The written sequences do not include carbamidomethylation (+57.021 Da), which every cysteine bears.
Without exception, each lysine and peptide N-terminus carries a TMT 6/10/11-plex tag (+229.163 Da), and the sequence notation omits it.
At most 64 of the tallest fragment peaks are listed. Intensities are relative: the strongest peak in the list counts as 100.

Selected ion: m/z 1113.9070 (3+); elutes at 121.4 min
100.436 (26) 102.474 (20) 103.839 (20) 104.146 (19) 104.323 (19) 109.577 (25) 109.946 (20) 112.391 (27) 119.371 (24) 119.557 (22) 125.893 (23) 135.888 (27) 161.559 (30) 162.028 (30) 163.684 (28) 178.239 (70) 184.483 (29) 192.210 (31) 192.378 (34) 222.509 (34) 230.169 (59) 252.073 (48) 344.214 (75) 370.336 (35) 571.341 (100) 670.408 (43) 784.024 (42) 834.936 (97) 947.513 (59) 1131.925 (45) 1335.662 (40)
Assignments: 834.94 (y14 2+), 1335.66 (y23 2+), 344.21 (b1 +N), 571.34 (b3 +VQ), 670.41 (b4 +V), 947.51 (b6 +YN), 230.17 (whole tag)
Call: NVQVYNPTPNSLDVRWDPAPGPVQQYR
Assignment confidence: 0.60
Could also be: -
Observed mass: 3338.699 Da

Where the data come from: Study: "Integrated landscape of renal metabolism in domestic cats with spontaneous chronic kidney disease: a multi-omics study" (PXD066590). Origin (species): Felis catus. The sample: material: kidney medulla. The enzyme used for digestion was trypsin. The measurements were made on Orbitrap Fusion Lumos.